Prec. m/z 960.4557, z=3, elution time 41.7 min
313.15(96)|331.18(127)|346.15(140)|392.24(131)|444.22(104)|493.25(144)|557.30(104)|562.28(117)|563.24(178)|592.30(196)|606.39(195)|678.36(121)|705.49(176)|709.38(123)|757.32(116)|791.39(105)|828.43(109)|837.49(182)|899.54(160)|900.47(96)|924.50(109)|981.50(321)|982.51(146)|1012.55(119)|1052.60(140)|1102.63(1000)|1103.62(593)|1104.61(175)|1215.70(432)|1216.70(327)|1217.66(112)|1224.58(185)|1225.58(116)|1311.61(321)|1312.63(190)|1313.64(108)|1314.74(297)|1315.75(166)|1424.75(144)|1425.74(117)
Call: EDPNTSLAALSENILSGDAGSGAFTDAAGK 0.99
PTMs: none | Molecular formula: C120H191N33O49 | Intensity explained: 40% | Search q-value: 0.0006 | Precursor neutral mass: 2878.345 Da | Stretches of unproven order: E1-T5, S6-L7, S11-I14, G17-D18, G22-A23, T25-D26, A27-K30
Explained peaks: y15 at 1311.61, y11 at 981.50, y15 13C at 1312.63, y14 at 1224.58, y9 at 837.49, b9 at 899.54, y11 13C at 982.51, y16 at 1424.75, y4 at 346.15, y12 at 1052.60, y7 at 709.38, b10 at 1012.55, y16 13C at 1425.74, y6 at 562.28, y14 13C at 1225.58, b7 at 757.32, b8 at 828.43, y10 at 924.50, b5 at 557.30, y5-NH3 at 444.22, b9 13C at 900.47

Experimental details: The sample: organism: enrichment culture (Acetobacterium wieringae and Comamonas sp.); material: cells; medium: H2/bicarbonate minimal medium; treatment: no isoprene; time: 10 days. Proteins were cut into peptides with trypsin. Instrument: Orbitrap Fusion Lumos (fragmentation by HCD). Low-resolution MS/MS; allow 0.5 m/z on fragment masses.